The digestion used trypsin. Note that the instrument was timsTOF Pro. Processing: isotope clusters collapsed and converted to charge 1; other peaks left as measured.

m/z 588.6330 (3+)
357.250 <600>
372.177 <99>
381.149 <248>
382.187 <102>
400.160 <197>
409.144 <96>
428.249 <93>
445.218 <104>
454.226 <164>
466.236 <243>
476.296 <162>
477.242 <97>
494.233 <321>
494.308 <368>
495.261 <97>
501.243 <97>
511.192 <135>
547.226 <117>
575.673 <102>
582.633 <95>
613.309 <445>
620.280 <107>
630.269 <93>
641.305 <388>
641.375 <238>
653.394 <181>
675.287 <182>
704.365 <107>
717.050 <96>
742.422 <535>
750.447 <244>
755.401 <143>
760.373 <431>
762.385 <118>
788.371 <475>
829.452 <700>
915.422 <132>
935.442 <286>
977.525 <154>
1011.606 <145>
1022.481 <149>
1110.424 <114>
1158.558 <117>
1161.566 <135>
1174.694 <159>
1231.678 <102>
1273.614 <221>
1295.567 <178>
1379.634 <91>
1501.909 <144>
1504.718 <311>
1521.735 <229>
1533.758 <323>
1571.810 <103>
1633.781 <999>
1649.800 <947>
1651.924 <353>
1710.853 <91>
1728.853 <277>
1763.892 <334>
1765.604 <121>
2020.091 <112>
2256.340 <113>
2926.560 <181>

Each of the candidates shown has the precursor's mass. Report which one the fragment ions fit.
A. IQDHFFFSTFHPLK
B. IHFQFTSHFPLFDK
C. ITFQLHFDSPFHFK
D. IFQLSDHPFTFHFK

The answer is A. Per candidate, the matched b and y ions number 12 for A, 0 for B, 2 for C and 1 for D.

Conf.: firm
Ions assigned: 357.250 is y3+, 494.308 is y4+, 641.375 is y5+, 742.422 is y6+, 829.452 is y7+, 704.365 is y11++, 494.233 is b4+, 641.305 is b5+, 788.371 is b6+, 935.442 is b7+, 1022.481 is b8+, 1504.718 is b12+, 476.296 is y4-H2O+, 1633.781 is y13-NH3+, 613.309 is a5+, 760.373 is a6+, 582.633 is precursor-H2O+++, 1763.892 is precursor+, 381.149 is internal QDH, 382.187 is internal FHP, 400.160 is internal DHF, 547.226 is internal DHFF